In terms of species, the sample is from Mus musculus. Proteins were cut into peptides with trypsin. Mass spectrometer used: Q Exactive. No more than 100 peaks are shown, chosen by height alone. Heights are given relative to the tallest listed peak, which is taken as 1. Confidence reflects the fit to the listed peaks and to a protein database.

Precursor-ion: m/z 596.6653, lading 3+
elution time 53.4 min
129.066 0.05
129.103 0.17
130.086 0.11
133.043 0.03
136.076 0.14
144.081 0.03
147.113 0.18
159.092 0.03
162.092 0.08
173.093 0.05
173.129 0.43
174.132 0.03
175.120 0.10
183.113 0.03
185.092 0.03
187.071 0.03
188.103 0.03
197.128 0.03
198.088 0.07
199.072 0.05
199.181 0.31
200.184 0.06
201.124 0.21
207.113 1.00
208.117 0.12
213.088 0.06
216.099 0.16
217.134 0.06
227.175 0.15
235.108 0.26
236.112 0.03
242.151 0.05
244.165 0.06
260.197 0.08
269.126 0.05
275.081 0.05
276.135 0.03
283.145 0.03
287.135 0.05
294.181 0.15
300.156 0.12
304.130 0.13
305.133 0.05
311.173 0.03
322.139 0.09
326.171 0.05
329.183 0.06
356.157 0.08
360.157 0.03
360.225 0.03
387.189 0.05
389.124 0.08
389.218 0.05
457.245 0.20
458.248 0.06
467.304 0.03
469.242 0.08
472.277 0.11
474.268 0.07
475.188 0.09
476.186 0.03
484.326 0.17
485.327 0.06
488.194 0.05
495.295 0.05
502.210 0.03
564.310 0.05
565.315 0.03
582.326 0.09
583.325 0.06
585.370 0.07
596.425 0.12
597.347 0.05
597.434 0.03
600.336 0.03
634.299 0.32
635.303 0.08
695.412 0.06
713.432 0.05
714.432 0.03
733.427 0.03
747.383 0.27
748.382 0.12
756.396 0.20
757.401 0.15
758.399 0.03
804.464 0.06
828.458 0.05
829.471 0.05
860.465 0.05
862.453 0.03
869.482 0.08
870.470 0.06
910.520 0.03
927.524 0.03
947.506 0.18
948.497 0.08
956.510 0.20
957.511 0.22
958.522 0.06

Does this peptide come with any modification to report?
Yes, modified as follows: carbamidomethylation on C12.

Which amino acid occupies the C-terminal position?
Lysine (K).

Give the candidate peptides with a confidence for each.
* IINTASIQSLIC[+57.0215]NNVK [high, 99%]

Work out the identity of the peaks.
y1 (147.113), y3 (360.225), y4 (474.268), y5 (634.299), y6 (747.383), y7 (860.465), y8 (947.506), b2 (227.175), b6 (600.336), y1-H2O (129.103), y1-NH3 (130.086), y4-NH3 (457.245), b5-H2O (495.295), b6-H2O (582.326), b7-H2O (695.412), a2 (199.181), NTA-H2O internal (269.126), NTA internal (287.135), INT-H2O internal (311.173), INT internal (329.183), C[+57.0215]NN internal (389.124), C[+57.0215]NNV internal (488.194), IC[+57.0215]NN internal (502.210), imm C(cam) (133.043), a2 13C (200.184), y4-NH3 13C (458.248), b6-H2O 13C (583.325), y5 13C (635.303), y6 13C (748.382)
Further peaks fit a co-eluting peptide: SFSLGEIYFK/2 at m/z 595.81, with b2 (235.108), y2 (294.181), b3 (322.139), y6 (756.396), y7 (869.482), y8 (956.510)